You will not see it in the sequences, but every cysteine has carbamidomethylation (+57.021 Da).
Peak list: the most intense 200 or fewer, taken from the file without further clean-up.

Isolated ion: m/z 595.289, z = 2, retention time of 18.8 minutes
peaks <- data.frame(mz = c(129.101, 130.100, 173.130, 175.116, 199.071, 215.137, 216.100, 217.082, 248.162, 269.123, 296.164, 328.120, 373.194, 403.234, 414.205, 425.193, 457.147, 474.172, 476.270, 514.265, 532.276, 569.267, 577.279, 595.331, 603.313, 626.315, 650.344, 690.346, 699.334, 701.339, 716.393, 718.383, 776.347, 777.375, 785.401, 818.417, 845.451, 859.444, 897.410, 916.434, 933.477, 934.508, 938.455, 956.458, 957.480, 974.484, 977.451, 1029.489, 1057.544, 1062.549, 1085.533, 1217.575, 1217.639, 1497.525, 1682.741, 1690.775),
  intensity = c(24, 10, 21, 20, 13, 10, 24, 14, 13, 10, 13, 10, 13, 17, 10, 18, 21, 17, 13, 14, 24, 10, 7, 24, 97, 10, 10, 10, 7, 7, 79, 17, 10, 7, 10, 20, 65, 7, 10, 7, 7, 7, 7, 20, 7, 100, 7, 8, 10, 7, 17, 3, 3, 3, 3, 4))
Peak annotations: 175.12 y1, 403.23 y3, 532.28 y4, 603.31 y5, 716.39 y6, 845.45 y7, 974.48 y8, 216.10 b2, 514.27 y4-H2O, 956.46 y8-H2O, 199.07 b2-NH3, 328.12 b3-NH3, 569.27 b5-H2O
Peptide candidates:
  NTEELAEVER	99%
Chemical formula: C48H80N14O21; Backbone bonds with an ion: 7 of 9; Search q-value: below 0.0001

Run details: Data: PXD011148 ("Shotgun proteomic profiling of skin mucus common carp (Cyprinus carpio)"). Biological source: Cyprinus carpio. Mucus solubilized in urea/thiourea/CHAPS lysis buffer, sonicated; 1D SDS-PAGE, silver staining, in-gel trypsin digestion; nano-LC on a 25 cm PepMap C18 column, TripleTOF 5600+ with IDA library runs and SWATH quantification. The digestion used trypsin. Which instrument? TripleTOF 5600.